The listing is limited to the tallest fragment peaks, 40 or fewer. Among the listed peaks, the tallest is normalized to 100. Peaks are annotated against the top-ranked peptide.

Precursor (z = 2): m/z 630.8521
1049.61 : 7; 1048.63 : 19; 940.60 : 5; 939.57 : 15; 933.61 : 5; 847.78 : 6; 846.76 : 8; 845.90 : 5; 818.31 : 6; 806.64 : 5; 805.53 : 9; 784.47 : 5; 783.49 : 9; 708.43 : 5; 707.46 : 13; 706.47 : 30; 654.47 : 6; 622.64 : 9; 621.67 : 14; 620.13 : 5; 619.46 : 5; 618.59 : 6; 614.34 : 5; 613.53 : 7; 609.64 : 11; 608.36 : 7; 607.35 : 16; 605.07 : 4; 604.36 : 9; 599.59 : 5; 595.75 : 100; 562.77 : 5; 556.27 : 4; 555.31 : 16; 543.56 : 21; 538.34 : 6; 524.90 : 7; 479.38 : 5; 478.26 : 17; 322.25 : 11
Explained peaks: 322.25 [y2 +FR], 478.26 [y4 +GV], 607.35 [y5 +E], 706.47 [y6 +V], 805.53 [y7 +V], 933.61 [y8 +Q], 1048.63 [y9 +D], 524.90 [y9++], 555.31 [b5], 654.47 [b6 +V], 783.49 [b7 +E], 939.57 [b9 +GV], 538.34 [b5-NH3], 621.67 [parent-H2O++], 479.38 [y4 M+1], 556.27 [b5 M+1], 608.36 [y5 M+1], 707.46 [y6 M+1], 784.47 [b7 M+1], 806.64 [y7 M+1], 940.60 [b9 M+1], 1049.61 [y9 M+1]
Putative IDs: {"VLDQVVEGVFR": 0.99}
Modifications: none | Elemental formula: C57H93N15O17 | Monoisotopic mass: 1259.6874 Da | Explained intensity: 51% | Backbone bonds with an ion: 7 of 10 | From protein: Hypothetical_protein_-_conserved (LINF_360070400, A0A6L0XT82) | Residues: 177-187 | Organism: Leishmania infantum

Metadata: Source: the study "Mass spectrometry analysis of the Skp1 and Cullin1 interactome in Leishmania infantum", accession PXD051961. The biological material was derived from Leishmania infantum. Sample details: material: promastigote cells; genotype: 3xmyc-mCherry::CUL1 tagged; treatment: anti-myc pull-down, bait CUL1; extract: anti-myc immunoprecipitate, on-bead tryptic digest. Protein digestion was performed with trypsin. MS2 spectra: CID, acquired on LTQ Orbitrap Velos. The fragment scans are low resolution (about ±0.5 m/z).